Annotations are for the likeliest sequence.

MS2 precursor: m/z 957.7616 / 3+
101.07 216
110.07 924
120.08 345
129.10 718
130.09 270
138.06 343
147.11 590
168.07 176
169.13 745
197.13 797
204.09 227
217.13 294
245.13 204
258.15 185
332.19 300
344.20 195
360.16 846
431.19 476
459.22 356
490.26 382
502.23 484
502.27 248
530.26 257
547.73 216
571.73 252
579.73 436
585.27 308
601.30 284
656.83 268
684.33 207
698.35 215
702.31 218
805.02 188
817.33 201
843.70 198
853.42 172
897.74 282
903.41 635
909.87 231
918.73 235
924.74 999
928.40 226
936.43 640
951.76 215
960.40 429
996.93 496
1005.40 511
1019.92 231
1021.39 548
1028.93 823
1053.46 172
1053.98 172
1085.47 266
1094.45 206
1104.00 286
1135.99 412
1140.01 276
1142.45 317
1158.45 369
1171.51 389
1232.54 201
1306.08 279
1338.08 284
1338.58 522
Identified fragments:
* 101.07 = immonium Q
* 110.07 = immonium H
* 120.08 = immonium F
* 129.10 = y1-H2O
* 130.09 = y1-NH3
* 147.11 = y1
* 169.13 = a2
* 197.13 = b2
* 217.13 = int PF-CO
* 245.13 = int PF
* 258.15 = y2-NH3
* 332.19 = y3
* 344.20 = b3
* 360.16 = int PFD
* 431.19 = int PFDA
* 459.22 = b4
* 490.26 = y5
* 502.23 = int PFDAA
* 502.27 = a5
* 530.26 = b5
* 571.73 = y11++
* 601.30 = b6
* 656.83 = b13++
* 684.33 = b7-H2O
* 702.31 = y7
* 817.33 = y8
* 909.87 = y18++
* 924.74 = y27+++
* 928.40 = y19-CH4SO++
* 936.43 = precursor-CH4SO+++
* 951.76 = precursor-H2O+++
* 960.40 = y19++
* 996.93 = y20-CH4SO++
* 1005.40 = y10
* 1019.92 = y20-H2O++
* 1028.93 = y20++
* 1104.00 = y22-CH4SO++
* 1135.99 = y22++
* 1142.45 = y11
* 1171.51 = y23++
* 1306.08 = y26-CH4SO++
* 1338.08 = y26++
* 1338.58 = y26++ isotope
Assignment: VPFDAATLHTSTAM(ox)AAQHGMDDD(-h2o)GTGQK
How sure: 35%
Close rivals: VPFDAATLHTSTAMAAQHGM(ox)DDD(-h2o)GTGQK (prob. 20%); VPFDAATLHTSTAMAAQHGM(ox)DD(-h2o)DGTGQK (prob. 20%)
Source protein: Gelsolin (Gsn, P13020); Residues: 418-445; Taxon: Mus musculus

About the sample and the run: Origin (species): Mus musculus. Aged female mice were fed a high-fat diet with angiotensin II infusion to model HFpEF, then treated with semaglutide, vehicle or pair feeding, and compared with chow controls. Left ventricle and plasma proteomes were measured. Sample conditions: material: blood plasma. Protease for the digest: trypsin. Fragment ions were generated by HCD.